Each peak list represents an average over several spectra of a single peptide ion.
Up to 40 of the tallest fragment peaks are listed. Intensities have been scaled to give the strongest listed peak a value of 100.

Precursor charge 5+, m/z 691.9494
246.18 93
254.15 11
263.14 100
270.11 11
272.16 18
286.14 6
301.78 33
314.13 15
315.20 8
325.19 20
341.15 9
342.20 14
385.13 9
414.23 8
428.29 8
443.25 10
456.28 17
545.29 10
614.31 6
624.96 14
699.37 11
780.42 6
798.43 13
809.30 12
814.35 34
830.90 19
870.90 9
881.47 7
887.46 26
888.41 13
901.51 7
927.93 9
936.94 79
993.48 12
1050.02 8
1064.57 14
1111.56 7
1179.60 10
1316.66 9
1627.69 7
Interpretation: IASAIADGVTETEVLLPDGASEHDYSLRPSDVK
Estimated confidence: fairly high, 90%
Formula: C149H239N39O55
Calculated monoisotopic mass: 3454.7104 Da
Share of listed intensity explained: 63%
Species: Escherichia coli
Order not fixed by the main ion series: I1-S3, A4-I5, A6-G8, T10-V14, G19-E22, S26-R28, P29-D31, V32-K33
Ion assignments: 246.18: y2, 254.15: b3-18, 270.11: PDG internal, 272.16: b3, 325.19: b4-18, 341.15: PDGA internal, 342.20: EVL internal, 428.29: a5, 443.25: TEVL internal, 456.28: b5, 545.29: y5, 624.96: y17^3, 699.37: b8, 780.42: b9-18, 798.43: b9, 830.90: y15^2, 881.47: b10-18, 888.41: y16^2, 901.51: y8, 927.93: y17-18^2, 936.94: y17^2, 993.48: y18^2, 1050.02: y19^2, 1064.57: y9, 1111.56: b12-18, 1179.60: y10, 1316.66: y11

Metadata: The sample was sourced from Escherichia coli. The fragments were produced by HCD.